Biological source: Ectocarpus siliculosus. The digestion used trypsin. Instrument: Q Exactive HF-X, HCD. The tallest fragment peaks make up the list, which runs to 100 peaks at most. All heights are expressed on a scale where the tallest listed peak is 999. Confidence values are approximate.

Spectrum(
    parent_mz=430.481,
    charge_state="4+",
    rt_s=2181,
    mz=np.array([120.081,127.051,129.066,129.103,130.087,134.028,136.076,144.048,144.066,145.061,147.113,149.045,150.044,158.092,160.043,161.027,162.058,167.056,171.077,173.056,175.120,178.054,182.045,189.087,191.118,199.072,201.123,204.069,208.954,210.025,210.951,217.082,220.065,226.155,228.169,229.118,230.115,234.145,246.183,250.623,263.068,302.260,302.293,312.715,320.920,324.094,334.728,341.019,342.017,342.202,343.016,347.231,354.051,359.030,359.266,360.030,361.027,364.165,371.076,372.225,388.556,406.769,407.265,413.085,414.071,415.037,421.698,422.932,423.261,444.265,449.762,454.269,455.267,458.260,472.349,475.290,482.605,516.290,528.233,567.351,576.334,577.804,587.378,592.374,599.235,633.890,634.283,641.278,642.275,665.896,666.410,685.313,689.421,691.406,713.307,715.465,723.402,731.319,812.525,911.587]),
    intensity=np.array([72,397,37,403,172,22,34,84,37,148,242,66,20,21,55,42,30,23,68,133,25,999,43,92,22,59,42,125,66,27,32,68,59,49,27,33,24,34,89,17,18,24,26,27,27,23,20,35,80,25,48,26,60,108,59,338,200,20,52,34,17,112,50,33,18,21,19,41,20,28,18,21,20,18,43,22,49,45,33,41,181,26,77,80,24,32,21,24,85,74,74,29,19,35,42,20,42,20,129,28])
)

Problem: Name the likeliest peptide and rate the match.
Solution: GDTDM(+15.99)GSKVPKDILVK, firm, 99%

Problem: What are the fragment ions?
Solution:
mz,ion
129.10,y(1)-H2O
130.09,y(1)-NH3
145.06,a(2)
147.11,y(1)
173.06,b(2)
228.17,y(4)-NH3^2+
246.18,y(2)
342.20,int. DIL
347.23,y(9)^3+
359.27,y(3)
372.23,int. GSKV
406.77,y(7)^2+
444.27,y(12)^3+
454.27,int. PKDI
472.35,y(4)
482.61,y(13)^3+
516.29,y(14)^3+
567.35,int. PKDIL
587.38,y(5)
592.37,y(11)^2+
633.89,y(12)-CH4SO^2+
665.90,y(12)^2+
691.41,y(13)-CH4SO^2+
715.47,y(6)
723.40,y(13)^2+
812.53,y(7)
911.59,y(8)

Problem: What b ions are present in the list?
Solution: b2.

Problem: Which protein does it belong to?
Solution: Manganese stabilising protein (PsbO, D8LG03), residues 302 to 317.

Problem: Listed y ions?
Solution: y1, y2, y3, y4, y5, y6, y7, y8, y9, y11, y12, y13 and y14.

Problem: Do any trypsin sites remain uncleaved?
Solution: After K8 and K11; 2 in total.